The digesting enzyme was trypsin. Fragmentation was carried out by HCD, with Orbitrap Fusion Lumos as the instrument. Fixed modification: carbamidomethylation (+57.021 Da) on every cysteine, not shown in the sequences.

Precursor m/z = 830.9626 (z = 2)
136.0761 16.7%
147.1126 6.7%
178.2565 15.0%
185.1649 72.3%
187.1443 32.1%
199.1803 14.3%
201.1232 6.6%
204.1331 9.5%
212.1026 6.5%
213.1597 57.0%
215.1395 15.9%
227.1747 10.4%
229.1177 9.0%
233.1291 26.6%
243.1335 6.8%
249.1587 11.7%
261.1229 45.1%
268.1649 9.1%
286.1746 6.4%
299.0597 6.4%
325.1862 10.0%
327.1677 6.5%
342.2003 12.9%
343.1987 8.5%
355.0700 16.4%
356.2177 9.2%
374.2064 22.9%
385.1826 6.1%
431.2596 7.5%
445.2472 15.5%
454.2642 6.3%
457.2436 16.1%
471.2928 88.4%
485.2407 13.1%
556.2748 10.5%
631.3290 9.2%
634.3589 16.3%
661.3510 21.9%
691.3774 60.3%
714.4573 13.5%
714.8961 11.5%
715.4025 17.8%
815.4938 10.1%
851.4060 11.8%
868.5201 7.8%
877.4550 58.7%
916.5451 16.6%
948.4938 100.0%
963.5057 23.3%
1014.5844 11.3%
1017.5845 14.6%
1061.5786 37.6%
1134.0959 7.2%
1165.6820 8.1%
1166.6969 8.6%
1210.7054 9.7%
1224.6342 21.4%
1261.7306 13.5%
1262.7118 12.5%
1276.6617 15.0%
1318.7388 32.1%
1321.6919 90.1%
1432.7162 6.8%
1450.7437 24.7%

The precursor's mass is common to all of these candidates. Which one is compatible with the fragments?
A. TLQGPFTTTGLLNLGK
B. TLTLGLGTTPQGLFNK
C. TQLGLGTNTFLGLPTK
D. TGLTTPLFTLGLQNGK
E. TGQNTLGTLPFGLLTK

The answer is A.

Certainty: 99%
Peak annotations: 147.11: y1, 204.13: y2, 431.26: y4, 714.46: y7, 815.49: y8, 916.55: y9, 1017.58: y10, 1261.73: y12, 1318.74: y13, 215.14: b2, 343.20: b3, 714.90: y14-H2O^2+, 325.19: b3-H2O, 187.14: a2
Likely interfering peptide: IVEPYIAWGYPNLK (2+), giving 213.16: b2, 342.20: b3, 471.29: y4, 634.36: y5, 691.38: y6, 715.40: b6, 877.46: y7, 948.49: y8, 1061.58: y9, 1224.63: y10, 1321.69: y11, 1450.74: y12